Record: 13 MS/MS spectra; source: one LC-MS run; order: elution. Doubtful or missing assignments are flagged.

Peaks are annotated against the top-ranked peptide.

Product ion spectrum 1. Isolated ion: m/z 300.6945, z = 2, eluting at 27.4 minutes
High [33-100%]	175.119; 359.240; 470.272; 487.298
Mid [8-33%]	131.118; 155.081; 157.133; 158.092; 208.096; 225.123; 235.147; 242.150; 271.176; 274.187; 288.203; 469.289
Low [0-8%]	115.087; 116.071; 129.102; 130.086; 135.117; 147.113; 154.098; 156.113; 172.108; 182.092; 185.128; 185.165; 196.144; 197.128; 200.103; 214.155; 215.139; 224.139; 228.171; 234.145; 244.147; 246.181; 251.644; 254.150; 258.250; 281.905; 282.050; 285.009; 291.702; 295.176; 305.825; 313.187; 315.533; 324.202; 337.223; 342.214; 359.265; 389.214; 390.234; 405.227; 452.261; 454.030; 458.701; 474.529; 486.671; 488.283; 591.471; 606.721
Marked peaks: nothing assigned
Peptide matches: no peptide assigned

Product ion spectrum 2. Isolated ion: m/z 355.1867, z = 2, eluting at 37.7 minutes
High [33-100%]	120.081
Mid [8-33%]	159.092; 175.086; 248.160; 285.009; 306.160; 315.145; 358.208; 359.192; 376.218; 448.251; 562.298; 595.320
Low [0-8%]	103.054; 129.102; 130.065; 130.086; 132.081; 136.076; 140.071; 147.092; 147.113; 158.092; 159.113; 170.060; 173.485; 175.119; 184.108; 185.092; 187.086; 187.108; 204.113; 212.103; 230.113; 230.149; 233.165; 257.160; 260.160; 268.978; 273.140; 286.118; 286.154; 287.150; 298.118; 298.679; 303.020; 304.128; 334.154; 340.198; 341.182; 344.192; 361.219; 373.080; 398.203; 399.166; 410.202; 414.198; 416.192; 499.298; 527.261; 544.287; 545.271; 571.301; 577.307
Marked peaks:
y1 +R 175.12
y3 +SV 361.22
y4 +S 448.25
y6 +GG 562.30
y1-NH3 158.09
y2-NH3 257.16
y3-NH3 344.19
y6-H2O 544.29
y6-NH3 545.27
y6-NH3++ 273.14
b2-H2O 187.09
SV-CO internal 159.11
SV internal 187.11
F immonium 120.08
Peptide matches: {"FGGSSVR": "possible"}

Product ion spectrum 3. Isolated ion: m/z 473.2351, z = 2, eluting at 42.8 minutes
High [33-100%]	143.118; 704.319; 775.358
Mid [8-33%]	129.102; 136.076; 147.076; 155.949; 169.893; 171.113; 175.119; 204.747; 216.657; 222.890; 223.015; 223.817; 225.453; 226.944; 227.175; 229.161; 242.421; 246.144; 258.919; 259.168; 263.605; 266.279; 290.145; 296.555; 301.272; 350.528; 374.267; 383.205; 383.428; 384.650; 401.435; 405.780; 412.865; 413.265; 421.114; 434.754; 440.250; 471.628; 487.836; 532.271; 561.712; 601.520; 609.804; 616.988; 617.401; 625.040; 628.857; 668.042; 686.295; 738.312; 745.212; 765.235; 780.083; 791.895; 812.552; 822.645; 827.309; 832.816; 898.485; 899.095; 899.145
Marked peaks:
y1 +R 175.12
y2 +D 290.15
y4 +EL 532.27
y6 +GD 704.32
y7 +A 775.36
b2 +GL 171.11
a2 143.12
Peptide matches: {"GLAGDELDR": "likely"}

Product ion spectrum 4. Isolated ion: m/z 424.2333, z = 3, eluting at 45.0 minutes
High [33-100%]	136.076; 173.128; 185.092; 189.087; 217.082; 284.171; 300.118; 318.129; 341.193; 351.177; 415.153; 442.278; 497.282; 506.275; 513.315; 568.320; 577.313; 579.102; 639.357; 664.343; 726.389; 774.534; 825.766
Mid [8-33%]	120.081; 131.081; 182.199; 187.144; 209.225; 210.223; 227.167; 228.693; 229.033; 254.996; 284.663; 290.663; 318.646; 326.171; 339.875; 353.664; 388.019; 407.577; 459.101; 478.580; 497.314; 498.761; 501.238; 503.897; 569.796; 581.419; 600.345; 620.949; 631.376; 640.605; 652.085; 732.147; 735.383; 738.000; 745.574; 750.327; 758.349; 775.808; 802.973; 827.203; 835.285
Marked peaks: nothing assigned
Peptide matches: unassigned

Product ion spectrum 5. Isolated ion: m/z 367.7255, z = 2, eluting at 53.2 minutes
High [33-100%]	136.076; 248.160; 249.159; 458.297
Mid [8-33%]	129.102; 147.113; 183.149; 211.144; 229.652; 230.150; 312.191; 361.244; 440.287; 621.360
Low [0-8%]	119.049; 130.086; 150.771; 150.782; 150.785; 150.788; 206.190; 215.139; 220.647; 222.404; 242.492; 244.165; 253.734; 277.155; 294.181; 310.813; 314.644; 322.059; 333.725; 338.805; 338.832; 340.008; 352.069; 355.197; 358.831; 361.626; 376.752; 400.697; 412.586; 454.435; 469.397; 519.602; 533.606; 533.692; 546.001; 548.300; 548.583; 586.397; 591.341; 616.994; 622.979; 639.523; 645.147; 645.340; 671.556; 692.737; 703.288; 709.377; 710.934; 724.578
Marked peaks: nothing assigned
Peptide matches: no reliable match

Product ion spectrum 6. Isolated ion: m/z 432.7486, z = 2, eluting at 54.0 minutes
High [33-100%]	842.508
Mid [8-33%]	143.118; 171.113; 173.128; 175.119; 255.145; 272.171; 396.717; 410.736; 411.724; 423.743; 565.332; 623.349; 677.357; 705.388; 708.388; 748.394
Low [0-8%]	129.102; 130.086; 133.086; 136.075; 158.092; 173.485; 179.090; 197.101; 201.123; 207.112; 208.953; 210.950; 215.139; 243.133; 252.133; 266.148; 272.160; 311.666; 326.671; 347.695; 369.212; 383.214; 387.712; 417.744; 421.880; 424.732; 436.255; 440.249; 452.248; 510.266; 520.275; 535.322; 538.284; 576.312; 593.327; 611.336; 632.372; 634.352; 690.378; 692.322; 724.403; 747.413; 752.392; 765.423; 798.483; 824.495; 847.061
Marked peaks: nothing assigned
Peptide matches: no reliable match

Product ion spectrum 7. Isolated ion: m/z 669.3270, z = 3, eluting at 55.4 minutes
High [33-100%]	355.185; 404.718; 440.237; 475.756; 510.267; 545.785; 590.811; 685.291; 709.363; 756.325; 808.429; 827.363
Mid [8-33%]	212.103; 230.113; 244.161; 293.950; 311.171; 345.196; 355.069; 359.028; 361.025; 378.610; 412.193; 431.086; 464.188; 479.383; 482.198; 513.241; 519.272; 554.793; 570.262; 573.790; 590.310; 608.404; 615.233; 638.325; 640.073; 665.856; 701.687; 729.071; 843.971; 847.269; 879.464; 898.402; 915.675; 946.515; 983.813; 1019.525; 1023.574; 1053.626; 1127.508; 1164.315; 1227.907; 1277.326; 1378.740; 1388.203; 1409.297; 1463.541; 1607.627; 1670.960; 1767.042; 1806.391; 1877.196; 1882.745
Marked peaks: nothing assigned
Peptide matches: no reliable match

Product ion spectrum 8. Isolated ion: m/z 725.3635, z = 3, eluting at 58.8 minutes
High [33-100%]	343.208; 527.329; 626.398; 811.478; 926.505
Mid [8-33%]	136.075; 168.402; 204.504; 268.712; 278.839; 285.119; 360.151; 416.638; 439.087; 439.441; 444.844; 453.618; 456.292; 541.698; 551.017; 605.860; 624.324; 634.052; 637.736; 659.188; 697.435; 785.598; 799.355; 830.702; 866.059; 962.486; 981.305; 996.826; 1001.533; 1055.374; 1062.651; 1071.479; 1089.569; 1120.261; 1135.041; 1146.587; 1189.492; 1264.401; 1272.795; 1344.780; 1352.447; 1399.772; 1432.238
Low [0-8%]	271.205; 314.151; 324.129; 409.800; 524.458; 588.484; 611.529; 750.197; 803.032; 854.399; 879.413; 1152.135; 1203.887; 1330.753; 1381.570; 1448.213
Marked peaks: nothing assigned
Peptide matches: no reliable match
Several fragments fit a peptide of similar m/z: GGSTGYDNAVALPAR/2 at m/z 724.86, with y3 343.21, b5 360.15, y4 456.29, y5 527.33, y6 626.40, y7 697.44, y8 811.48, y9 926.51, y10 1089.57, y11 1146.59

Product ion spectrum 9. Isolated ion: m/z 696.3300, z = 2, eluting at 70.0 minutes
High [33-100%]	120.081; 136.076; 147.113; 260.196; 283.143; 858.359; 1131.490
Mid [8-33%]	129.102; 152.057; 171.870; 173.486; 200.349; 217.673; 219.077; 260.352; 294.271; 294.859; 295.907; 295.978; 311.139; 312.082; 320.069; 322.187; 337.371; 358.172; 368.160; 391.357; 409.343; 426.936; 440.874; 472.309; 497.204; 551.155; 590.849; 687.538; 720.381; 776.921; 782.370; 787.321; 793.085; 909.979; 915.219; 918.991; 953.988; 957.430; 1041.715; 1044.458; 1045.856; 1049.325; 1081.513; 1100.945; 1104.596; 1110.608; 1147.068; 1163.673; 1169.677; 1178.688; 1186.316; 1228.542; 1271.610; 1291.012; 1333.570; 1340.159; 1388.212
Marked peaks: nothing assigned
Peptide matches: unidentified

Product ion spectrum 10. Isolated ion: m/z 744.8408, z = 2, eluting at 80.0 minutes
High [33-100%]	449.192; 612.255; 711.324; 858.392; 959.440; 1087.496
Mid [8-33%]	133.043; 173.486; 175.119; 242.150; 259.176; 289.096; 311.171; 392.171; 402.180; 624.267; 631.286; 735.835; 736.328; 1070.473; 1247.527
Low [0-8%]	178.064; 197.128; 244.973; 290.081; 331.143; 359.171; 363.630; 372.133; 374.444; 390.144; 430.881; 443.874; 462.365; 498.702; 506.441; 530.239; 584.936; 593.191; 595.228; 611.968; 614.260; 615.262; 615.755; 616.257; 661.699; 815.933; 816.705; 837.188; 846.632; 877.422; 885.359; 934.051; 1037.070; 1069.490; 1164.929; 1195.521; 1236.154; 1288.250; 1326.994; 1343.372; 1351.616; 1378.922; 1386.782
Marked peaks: nothing assigned
Peptide matches: no peptide assigned

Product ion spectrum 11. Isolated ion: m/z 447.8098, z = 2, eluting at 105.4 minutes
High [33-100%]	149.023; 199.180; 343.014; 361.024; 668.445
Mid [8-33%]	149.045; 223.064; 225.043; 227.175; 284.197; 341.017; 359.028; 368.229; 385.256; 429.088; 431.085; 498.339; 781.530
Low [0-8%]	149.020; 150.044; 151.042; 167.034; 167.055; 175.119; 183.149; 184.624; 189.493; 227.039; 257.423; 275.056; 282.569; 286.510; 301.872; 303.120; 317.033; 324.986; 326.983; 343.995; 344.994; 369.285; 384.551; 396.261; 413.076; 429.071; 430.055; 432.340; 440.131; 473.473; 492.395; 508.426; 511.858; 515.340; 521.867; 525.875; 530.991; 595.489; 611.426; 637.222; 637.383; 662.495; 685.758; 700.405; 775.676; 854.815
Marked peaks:
y1 +R 175.12
y3 +PI 385.26
y4 +L 498.34
y5 +L 611.43
y6 +G 668.45
y7 +L 781.53
b2 +LL 227.18
b3 +G 284.20
y3-NH3 368.23
a2 199.18
Peptide matches: {"LLGLLPIR": "probable"}

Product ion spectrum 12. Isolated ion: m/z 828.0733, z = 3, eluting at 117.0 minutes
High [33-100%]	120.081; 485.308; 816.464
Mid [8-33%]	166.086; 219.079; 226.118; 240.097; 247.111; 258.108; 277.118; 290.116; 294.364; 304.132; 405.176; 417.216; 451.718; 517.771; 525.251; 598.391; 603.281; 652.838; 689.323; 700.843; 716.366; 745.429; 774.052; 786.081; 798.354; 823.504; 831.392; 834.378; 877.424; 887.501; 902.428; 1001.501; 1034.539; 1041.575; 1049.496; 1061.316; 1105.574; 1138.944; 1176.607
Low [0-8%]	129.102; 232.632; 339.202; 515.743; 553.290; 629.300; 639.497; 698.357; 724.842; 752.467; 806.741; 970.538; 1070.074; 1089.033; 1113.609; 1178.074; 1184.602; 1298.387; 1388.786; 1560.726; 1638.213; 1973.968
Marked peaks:
y11 1034.54
y11++ 517.77
y12 +A 1105.57
y12++ 553.29
y13 +A 1176.61
y11-CH4SO 970.54
y12-CH4SO 1041.58
precursor-CH4SO+++ 806.74
F immonium 120.08
Peptide matches: {"GGM[+15.9949]LSSQGVSPAFAAAASAM[+15.9949]AKAAAAR": "possible"}

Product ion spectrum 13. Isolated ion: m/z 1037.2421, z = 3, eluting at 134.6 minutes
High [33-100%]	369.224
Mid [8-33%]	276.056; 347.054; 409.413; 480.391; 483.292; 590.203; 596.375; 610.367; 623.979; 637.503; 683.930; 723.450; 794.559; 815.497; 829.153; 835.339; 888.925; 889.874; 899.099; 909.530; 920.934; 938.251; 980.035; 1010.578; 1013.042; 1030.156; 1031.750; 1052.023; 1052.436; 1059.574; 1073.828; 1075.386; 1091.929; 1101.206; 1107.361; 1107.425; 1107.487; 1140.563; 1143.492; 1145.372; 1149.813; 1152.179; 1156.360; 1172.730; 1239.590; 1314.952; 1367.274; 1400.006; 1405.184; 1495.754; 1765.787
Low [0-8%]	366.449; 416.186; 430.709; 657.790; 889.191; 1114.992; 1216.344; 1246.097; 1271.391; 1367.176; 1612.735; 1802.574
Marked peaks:
y3 +PPR 369.22
y6 +GAI 610.37
y7 +L 723.45
y8 +W 909.53
y9 +T 1010.58
b6 483.29
b7 +I 596.38
Peptide matches: {"AAGIAVIGLDGTLYDQVLDTITWLGAIPPR": "possible"}

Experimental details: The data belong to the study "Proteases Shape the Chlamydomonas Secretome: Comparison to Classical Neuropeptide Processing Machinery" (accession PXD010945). Sample species: Chlamydomonas reinhardtii. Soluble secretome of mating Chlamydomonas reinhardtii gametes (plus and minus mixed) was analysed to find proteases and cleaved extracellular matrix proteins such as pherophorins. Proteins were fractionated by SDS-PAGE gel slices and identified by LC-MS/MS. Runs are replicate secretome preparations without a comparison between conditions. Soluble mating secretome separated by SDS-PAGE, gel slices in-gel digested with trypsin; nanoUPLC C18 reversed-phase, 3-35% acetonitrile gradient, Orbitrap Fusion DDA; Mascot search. Sample details: material: soluble secretome of mating gametes; extract: SDS-PAGE gel slice, tryptic digest. Protease for the digest: trypsin. Analysis was carried out on Orbitrap Fusion.